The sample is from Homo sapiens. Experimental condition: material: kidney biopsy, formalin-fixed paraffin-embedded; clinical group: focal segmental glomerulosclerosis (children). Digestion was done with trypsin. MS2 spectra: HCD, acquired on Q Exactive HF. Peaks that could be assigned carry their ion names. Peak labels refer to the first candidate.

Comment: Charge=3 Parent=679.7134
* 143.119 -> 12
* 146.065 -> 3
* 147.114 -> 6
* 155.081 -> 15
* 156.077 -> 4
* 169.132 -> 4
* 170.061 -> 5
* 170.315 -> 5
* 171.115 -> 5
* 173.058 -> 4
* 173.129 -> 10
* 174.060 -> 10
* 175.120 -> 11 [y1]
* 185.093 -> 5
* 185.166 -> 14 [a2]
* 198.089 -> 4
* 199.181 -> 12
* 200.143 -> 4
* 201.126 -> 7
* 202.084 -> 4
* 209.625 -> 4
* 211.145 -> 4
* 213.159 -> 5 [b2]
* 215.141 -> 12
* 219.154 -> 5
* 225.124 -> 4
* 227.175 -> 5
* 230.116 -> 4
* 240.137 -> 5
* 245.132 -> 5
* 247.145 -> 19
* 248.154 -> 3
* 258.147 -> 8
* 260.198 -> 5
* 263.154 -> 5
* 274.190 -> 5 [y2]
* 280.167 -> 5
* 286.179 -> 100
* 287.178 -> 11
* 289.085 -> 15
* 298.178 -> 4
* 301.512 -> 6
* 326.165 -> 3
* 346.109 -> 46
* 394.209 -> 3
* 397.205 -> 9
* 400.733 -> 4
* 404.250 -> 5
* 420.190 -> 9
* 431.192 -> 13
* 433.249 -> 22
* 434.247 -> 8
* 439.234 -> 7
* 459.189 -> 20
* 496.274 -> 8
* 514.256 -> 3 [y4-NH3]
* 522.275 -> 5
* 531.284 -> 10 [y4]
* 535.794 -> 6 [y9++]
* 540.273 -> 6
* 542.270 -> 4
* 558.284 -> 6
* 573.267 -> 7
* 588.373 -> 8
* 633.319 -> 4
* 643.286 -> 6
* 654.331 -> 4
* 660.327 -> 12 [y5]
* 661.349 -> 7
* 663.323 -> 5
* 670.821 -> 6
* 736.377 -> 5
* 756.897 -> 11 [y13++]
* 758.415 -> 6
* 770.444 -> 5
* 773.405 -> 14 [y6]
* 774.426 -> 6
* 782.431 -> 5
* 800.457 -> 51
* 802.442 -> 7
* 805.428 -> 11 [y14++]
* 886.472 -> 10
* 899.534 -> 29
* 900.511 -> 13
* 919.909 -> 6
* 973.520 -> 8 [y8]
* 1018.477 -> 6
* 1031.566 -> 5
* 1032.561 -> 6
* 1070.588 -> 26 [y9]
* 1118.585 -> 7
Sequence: VLGSAPPPFTPSLLEQEVR, high
Modified residues: none
Elemental formula: C93H149N23O28
Calculated mass: 2036.0942 Da
Error: +11.8 ppm
Explained intensity: 16%
Bonds covered: 10 of 18
Protein: Uncharacterized protein MISP3 (MISP3, Q96FF7)
Position in protein: 141-159
Taxon: Homo sapiens
Stretches of unproven order: V1-L2, G3-A5, P7-T10, S12-L13, Q16-E17